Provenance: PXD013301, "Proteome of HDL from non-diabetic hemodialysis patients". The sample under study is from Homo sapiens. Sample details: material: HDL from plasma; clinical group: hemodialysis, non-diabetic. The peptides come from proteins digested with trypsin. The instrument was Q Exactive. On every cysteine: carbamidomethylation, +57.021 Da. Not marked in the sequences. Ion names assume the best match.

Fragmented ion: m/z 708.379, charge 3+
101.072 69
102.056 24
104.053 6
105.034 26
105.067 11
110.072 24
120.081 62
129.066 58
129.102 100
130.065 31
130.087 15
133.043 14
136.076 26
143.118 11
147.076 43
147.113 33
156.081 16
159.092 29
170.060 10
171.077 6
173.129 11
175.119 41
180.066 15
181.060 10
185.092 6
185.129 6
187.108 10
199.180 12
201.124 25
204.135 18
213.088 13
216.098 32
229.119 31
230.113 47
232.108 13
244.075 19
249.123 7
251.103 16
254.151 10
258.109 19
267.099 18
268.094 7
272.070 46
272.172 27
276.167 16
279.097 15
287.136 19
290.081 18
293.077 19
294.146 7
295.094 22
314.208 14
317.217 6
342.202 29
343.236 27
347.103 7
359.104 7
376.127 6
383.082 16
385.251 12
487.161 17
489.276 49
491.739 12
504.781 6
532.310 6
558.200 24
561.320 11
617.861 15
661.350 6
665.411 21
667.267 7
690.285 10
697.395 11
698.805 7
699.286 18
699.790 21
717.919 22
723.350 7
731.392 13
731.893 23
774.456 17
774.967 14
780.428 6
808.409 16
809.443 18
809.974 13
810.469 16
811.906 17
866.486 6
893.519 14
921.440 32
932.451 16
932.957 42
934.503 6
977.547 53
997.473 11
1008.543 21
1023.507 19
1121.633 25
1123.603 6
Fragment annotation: y1 (147.113) | y3 (343.236) | y6 (665.411) | y7 (780.428) | y8 (893.519) | y9 (1008.543) | y9^2 (504.781) | y10 (1121.633) | y10^2 (561.320) | y11^2 (617.861) | y13^2 (717.919) | y14^2 (774.456) | y15^2 (809.974) | b2 (290.081) | y1-H2O (129.102) | y1-NH3 (130.087) | b2-H2O (272.070) | b3-H2O (359.104) | b4-H2O (487.161) | b5-H2O (558.200) | a1 (102.056) | int(SQA) (287.136) | int(LSL) (314.208) | int(ILD) (342.202) | int(CSQ) (376.127) | immonium Q (101.072) | immonium H (110.072) | immonium C(cam) (133.043) | y15^2 M+1 (810.469)
Candidate peptides: {"ECSQALSLILDIDHGKPVK": "secure, 99%"}
Mods: only the fixed ones
Share of listed intensity explained: 34%
Cleavages seen: 12 of 18
Taxon: Homo sapiens